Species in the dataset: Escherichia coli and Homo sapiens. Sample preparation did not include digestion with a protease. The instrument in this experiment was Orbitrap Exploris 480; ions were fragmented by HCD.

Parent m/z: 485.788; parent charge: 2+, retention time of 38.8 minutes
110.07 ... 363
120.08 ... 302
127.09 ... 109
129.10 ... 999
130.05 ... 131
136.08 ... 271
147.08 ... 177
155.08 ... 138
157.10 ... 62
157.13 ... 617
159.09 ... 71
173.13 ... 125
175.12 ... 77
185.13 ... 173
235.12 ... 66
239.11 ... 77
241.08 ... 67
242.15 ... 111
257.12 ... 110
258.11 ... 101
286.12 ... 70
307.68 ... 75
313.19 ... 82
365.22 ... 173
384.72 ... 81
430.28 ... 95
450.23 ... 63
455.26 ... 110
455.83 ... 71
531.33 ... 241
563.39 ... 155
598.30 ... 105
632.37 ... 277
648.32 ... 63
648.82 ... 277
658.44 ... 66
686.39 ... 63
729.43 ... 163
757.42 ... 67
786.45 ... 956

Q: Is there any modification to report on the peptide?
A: No, none to report.

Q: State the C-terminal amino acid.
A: The residue is leucine or isoleucine (L/I).

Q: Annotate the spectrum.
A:
430.28: y4
531.33: y5 +T
632.37: y6 +T
729.43: y7 +P
365.22: y7²⁺
786.45: y8 +G
185.13: b2 +AI
242.15: b3 +G
384.72: b8²⁺
307.68: y6-H2O²⁺
157.13: a2
127.09: GP-CO internal
155.08: GP internal

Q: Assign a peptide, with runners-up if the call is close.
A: AIGPTTARAL
Chance of being right: 0.99
Other contenders: none found

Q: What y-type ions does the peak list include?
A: y4, y5, y6, y7 and y8.